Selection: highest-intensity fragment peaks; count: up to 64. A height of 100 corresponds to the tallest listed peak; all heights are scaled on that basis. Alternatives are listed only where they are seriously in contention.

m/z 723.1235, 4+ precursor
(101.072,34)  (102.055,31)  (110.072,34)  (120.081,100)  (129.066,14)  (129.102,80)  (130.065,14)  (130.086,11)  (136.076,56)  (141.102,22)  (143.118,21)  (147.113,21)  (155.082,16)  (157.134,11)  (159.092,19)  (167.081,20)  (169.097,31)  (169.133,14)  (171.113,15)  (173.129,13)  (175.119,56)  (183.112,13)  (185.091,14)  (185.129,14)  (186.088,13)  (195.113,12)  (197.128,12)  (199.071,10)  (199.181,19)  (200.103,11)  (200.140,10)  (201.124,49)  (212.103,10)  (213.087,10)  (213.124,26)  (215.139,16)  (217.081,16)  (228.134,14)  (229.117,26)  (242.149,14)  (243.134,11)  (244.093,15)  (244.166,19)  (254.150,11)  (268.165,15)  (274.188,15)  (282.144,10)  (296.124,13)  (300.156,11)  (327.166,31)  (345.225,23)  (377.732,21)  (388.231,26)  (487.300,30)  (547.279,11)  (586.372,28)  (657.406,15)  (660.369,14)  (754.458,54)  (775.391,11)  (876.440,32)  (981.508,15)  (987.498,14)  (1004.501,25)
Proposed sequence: DLAQDEAVWLERGPLEPSEPAVVAAAR 0.90
Modifications: none
Chemical formula: C127H201N35O42
Calculated monoisotopic mass: 2888.4668 Da
Explained intensity: 31%
Backbone bonds with an ion: 8 of 26
Protein match: DNA-3-methyladenine glycosylase (MPG, P29372)
Protein positions: 235-261
Taxon: Homo sapiens
Explained peaks: y1 +R = 175.119, y4 +AAA = 388.231, y5 +V = 487.300, y6 +V = 586.372, y7 +A = 657.406, y8 +P = 754.458, y8²⁺ = 377.732, b2 +DL = 229.117, b3 +A = 300.156, b3-H2O = 282.144, a2 = 201.124, int(VAA) = 242.149, int(GPL) = 268.165, Imm-Q = 101.072, Imm-E = 102.055, Imm-W = 159.092

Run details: The sample was sourced from Homo sapiens. Conditions of this sample: material: peripheral blood mononuclear cells; treatment: inflammatory stimulation; extract: nuclear proteins; method: Q Exactive LC-MS/MS. Digestion protease: trypsin. Dissociation method: HCD.